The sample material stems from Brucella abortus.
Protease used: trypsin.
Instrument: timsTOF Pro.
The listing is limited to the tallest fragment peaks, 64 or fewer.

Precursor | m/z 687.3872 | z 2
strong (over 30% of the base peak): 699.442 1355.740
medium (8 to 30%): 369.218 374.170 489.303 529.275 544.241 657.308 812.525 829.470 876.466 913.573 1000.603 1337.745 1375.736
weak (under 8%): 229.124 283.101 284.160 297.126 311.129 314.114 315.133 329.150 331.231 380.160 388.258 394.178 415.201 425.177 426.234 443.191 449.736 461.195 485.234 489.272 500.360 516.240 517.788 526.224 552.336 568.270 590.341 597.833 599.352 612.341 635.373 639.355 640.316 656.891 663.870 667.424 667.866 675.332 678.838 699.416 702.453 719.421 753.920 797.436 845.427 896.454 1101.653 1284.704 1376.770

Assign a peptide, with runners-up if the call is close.
ASNTSTLPITGLAK (almost certain, 99%)

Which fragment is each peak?
331.231 y3, 374.170 b4, 388.258 y4, 443.191 b5-H2O, 461.195 b5, 489.303 y5, 544.241 b6-H2O, 599.352 y12-H2O(2+), 675.332 b7, 699.442 y7, 812.525 y8, 913.573 y9, 1000.603 y10, 1101.653 y11

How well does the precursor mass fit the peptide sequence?
The calculated m/z comes out at 687.3854, for an error of +2.7 ppm.

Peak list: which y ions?
y3, y4, y5, y7, y8, y9, y10 and y11.

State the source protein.
enoyl-CoA hydratase (fadB, Q578S1), residues 438 to 451.